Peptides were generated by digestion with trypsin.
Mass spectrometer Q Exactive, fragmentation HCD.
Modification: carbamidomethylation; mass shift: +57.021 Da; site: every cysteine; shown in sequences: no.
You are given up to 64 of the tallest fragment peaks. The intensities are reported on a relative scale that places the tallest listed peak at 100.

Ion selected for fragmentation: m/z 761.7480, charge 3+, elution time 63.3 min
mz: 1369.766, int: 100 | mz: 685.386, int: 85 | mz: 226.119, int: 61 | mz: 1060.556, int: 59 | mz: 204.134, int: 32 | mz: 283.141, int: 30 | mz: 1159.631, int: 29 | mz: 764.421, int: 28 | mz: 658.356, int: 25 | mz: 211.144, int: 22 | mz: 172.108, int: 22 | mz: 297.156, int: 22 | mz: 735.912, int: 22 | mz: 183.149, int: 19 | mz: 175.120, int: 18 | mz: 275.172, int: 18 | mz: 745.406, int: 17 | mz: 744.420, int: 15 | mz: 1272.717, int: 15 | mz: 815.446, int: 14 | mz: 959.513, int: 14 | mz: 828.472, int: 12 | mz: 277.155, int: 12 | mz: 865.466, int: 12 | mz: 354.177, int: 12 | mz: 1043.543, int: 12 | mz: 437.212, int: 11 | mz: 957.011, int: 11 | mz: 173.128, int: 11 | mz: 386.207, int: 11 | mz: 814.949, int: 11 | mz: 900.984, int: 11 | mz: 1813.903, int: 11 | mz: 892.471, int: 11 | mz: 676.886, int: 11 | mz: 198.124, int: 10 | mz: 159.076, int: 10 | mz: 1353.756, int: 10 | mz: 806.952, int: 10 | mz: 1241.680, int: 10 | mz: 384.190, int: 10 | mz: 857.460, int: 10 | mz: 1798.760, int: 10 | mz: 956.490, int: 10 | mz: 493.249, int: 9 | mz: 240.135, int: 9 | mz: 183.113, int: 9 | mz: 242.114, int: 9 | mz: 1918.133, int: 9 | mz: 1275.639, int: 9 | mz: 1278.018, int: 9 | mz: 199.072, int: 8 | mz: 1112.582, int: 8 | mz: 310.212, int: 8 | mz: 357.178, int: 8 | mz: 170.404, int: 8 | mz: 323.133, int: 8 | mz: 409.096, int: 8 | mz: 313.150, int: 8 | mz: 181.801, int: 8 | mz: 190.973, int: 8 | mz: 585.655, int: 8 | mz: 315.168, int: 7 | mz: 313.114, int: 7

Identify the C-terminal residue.
K, lysine.

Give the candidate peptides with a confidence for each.
VTGPQATTGTPLVTMR[Methyl]PASQAGK
Chance of being right: 90%

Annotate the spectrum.
159.076 int. TG; 173.128 a(2); 183.113 b(2)-H2O; 183.149 int. PL-CO; 198.124 int. PQ-CO; 204.134 y(2); 211.144 int. PL; 226.119 int. PQ; 240.135 b(3)-H2O; 275.172 y(3); 283.141 int. GPQ; 297.156 int. PQA; 310.212 int. PLV; 354.177 int. GPQA; 357.178 int. TGTP; 384.190 int. TGPQ; 386.207 y(4)-NH3; 658.356 y(7); 685.386 y(13)(2+); 735.912 y(14)(2+); 764.421 y(15)(2+); 814.949 y(16)(2+); 815.446 y(16)(2+)+i; 828.472 y(8); 865.466 y(17)(2+); 892.471 y(18)-NH3(2+); 900.984 y(18)(2+); 956.490 y(19)-NH3(2+); 959.513 y(9); 1043.543 y(10)-NH3; 1060.556 y(10); 1159.631 y(11); 1272.717 y(12); 1369.766 y(13)